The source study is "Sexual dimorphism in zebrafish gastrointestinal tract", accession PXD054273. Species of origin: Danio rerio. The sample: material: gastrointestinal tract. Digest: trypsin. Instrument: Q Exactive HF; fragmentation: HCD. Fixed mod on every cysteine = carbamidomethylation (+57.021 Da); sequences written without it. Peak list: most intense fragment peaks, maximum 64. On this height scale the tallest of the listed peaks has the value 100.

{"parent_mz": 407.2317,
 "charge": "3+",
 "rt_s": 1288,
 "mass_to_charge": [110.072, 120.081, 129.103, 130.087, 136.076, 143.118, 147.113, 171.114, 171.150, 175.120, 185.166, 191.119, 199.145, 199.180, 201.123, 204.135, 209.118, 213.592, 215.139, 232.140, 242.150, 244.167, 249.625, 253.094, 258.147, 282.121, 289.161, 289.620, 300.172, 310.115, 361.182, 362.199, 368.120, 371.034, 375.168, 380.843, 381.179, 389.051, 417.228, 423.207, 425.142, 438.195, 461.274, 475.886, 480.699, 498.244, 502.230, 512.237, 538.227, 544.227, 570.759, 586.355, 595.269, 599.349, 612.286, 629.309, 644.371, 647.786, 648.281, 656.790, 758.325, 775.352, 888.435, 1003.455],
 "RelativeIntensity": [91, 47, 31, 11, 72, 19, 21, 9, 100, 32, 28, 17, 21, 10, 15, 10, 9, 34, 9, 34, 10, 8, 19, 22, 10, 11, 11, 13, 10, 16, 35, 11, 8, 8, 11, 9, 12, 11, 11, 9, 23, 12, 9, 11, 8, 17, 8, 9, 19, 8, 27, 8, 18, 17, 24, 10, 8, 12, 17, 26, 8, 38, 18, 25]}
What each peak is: 129.103 y1-H2O, 130.087 y1-NH3, 147.113 y1, 204.135 y2, 209.118 b3++, 258.147 y3-NH3, 300.172 b5-H2O++, 417.228 b3, 461.274 y5
Possible identities:
1. RLM[Oxidation]LSAAVSAGK [probable]
Modifications: oxidation on M3
Calculated mass: 1218.6754 Da
Mass error: -1.8 ppm
Share of listed intensity explained: 10%
Bonds covered: 4 of 11
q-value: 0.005
Source protein: chitinase (chia.2, Q6P006)
Probably co-isolated: VVLGDHDIYNHEGR, 4+, precursor 406.70. Ions: 175.120 y1, 199.145 b2, 232.140 y2, 361.182 y3, 498.244 y4, 612.286 y5, 775.352 y6, 888.435 y7, 1003.455 y8